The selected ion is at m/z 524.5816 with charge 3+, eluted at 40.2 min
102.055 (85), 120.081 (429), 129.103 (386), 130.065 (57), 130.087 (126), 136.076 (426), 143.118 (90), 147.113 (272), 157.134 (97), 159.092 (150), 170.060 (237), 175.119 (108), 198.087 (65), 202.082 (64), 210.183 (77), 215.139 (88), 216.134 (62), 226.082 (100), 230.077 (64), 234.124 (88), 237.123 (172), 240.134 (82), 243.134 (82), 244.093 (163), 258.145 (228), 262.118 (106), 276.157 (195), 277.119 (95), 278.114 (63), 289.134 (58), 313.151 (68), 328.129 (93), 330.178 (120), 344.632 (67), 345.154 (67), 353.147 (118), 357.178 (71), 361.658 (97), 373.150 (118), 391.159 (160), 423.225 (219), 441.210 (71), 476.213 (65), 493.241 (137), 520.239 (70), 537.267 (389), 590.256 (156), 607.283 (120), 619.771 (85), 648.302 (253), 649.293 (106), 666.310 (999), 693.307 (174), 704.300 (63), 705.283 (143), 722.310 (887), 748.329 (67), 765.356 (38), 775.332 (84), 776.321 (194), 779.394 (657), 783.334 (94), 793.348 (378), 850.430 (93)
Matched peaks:
m/z 102.055: imm(E)
m/z 120.081: imm(F)
m/z 129.103: y1-H2O
m/z 130.087: y1-NH3
m/z 136.076: imm(Y)
m/z 147.113: y1
m/z 202.082: int. SN
m/z 215.139: int. IE-CO
m/z 216.134: b2
m/z 226.082: int. EN-H2O
m/z 230.077: int. ND
m/z 234.124: int. NF-CO
m/z 243.134: int. IE
m/z 244.093: int. EN
m/z 258.145: y2-H2O
m/z 262.118: int. NF
m/z 276.157: y2
m/z 277.119: int. FE
m/z 278.114: int. NY
m/z 313.151: b3-NH3
m/z 330.178: b3
m/z 353.147: b6-NH3^2
m/z 357.178: int. IEN
m/z 361.658: b6^2
m/z 373.150: int. ENF-H2O
m/z 391.159: int. ENF
m/z 423.225: y3
m/z 476.213: b4-NH3
m/z 493.241: b4
m/z 520.239: y4-NH3
m/z 537.267: y4
m/z 590.256: b5-NH3
m/z 607.283: b5
m/z 648.302: y5-H2O
m/z 666.310: y5
m/z 704.300: b6-H2O
m/z 705.283: b6-NH3
m/z 722.310: b6
m/z 765.356: a7
m/z 775.332: b7-H2O
m/z 776.321: b7-NH3
m/z 779.394: y6
m/z 793.348: b7
m/z 850.430: y7
Top hit: KSNYNDAIENFEK (confidence 99%)
Mods: none
Chemical formula: C68H102N18O25
Theoretical neutral mass: 1570.7264 Da
Error: -2.1 ppm
Matched intensity: 81%
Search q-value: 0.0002
Neutral mass: 1570.723 Da
Order taken from the database: K1-S2

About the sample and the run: The sample material stems from Clostridioides difficile 630. Experimental condition: strain: 630; material: spores; extract: total spore proteins, urea 8 M. Cleavage enzyme: trypsin. Tandem mass spectra were obtained on Q Exactive HF by means of HCD fragmentation.